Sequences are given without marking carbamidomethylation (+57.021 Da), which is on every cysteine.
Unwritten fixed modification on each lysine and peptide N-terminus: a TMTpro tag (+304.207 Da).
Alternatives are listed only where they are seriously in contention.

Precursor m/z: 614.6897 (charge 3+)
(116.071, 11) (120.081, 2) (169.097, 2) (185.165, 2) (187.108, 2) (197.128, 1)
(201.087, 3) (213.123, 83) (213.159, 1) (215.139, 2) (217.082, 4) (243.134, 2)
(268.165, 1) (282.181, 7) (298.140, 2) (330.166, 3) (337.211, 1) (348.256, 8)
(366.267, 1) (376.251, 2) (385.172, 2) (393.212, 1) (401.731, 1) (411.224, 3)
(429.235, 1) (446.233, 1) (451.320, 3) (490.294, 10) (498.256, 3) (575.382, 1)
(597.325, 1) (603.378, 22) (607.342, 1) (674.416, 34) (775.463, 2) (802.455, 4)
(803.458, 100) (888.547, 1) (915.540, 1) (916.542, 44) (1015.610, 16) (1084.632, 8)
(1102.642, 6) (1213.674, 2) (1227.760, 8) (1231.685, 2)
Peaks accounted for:
116.071,y1
213.123,y2
376.251,b1
490.294,b2
603.378,b3
674.416,b4
803.458,b5
916.542,b6
1015.610,b7
1102.642,b8
1231.685,b9
1084.632,b8-H2O
1213.674,b9-H2O
348.256,a1
575.382,a3
775.463,a5
888.547,a6
169.097,internal VS-H2O
185.165,internal LV-CO
187.108,internal VS
197.128,internal VP
201.087,internal AE
213.159,internal LV
215.139,internal EL-CO
217.082,internal SE
243.134,internal EL
330.166,internal SEL
429.235,internal ELVS
What it could be:
- ANLAELVSELVSVPP (confidence 99%)
Molecular formula: C77[13C]7H141N17[15N]2O26; Intensity explained: 90%; Backbone bonds with an ion: 11 of 14; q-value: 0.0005; From protein: Solute carrier family 41 member 3 (Slc41a3, Q3SWT5); Species: Rattus norvegicus; Measured neutral mass: 1841.047 Da

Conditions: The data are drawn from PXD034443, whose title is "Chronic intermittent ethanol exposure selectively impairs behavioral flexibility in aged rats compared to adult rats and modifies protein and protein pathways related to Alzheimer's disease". The sample was taken from Rattus norvegicus. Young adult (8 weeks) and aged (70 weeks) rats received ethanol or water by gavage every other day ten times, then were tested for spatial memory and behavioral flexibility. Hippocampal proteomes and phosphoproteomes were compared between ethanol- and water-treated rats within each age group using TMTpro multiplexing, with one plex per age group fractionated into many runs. Recorded for this sample: material: hippocampus; time: young adult (8 weeks old at start); tmt mix: ethanol gavage and water gavage rats; fraction: 12. Digestion enzyme: trypsin. The data come from Q Exactive HF.